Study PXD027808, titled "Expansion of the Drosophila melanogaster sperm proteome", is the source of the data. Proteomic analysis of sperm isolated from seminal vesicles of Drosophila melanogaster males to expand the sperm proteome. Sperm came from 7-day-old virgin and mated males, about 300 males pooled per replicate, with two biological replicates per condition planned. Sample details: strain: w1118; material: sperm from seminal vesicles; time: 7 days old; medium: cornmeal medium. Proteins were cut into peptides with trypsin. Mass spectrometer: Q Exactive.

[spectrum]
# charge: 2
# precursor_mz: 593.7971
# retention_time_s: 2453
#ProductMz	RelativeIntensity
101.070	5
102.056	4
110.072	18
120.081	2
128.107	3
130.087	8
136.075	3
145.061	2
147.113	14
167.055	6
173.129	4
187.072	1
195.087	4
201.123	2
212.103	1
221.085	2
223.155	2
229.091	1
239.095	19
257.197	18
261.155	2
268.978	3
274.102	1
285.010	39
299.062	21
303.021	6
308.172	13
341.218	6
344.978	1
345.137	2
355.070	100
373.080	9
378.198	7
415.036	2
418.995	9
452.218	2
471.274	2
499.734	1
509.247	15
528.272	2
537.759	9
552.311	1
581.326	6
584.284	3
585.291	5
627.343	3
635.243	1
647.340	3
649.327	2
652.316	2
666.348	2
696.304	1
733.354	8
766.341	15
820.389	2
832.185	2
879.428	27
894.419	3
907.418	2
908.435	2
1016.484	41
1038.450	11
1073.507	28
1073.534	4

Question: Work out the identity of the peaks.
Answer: 147.113 y1 +K, 378.198 y4 +SGS, 766.341 y7 +DC(cam)I, 879.428 y8 +L, 1016.484 y9 +H, 1073.507 y10 +G, 308.172 b3 +IGH, 130.087 y1-NH3, 585.291 prec-NH3^2, 110.072 Imm-H

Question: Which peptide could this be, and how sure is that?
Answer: IGHLDC(cam)ISGSK (high)

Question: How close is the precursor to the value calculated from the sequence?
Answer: The calculated m/z is 593.7979, so the error is -1.3 ppm.

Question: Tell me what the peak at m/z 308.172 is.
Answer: The peak at m/z 308.172 comes from b3, that is, the first 3 residues (IGH), charge 1+.

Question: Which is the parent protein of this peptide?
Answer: Uncharacterized protein (CG2164, Q8IMJ2), residues 580 to 590.

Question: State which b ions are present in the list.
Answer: b3.